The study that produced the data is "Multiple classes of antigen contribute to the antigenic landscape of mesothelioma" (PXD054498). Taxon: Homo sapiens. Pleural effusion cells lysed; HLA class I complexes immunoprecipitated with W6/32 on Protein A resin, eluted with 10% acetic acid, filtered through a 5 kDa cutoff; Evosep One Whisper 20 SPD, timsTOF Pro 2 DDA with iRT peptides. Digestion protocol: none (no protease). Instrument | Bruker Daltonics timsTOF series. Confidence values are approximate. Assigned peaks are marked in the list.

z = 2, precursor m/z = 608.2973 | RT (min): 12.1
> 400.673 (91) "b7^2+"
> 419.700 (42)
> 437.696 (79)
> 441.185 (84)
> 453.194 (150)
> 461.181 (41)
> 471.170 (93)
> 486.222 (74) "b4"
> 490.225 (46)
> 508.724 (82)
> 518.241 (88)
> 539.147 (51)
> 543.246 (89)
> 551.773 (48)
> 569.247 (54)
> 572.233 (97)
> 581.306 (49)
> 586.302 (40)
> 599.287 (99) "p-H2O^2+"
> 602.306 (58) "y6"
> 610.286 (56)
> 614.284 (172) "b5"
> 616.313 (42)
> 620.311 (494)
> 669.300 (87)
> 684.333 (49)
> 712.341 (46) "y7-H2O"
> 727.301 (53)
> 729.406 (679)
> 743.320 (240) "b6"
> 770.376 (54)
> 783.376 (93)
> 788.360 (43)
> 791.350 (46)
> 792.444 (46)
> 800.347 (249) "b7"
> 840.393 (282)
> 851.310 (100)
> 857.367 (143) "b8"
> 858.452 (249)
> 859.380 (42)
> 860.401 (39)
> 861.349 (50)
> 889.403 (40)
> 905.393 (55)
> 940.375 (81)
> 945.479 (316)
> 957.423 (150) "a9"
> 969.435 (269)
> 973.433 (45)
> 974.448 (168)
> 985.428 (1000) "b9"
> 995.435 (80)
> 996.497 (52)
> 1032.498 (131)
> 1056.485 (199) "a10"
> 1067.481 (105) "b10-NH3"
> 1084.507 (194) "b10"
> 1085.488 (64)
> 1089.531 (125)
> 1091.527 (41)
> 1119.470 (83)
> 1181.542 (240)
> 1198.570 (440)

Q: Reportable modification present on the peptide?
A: No modifications to list.

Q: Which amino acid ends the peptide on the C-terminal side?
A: L/I, that is, leucine or isoleucine.

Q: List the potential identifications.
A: REAEQEGGQVL
Probability correct: 99%

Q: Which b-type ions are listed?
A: b4, b5, b6, b7, b8, b9 and b10.

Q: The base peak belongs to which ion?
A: At m/z 985.428 the ion is b9, which denotes the first 9 residues (REAEQEGGQ), charge 1+.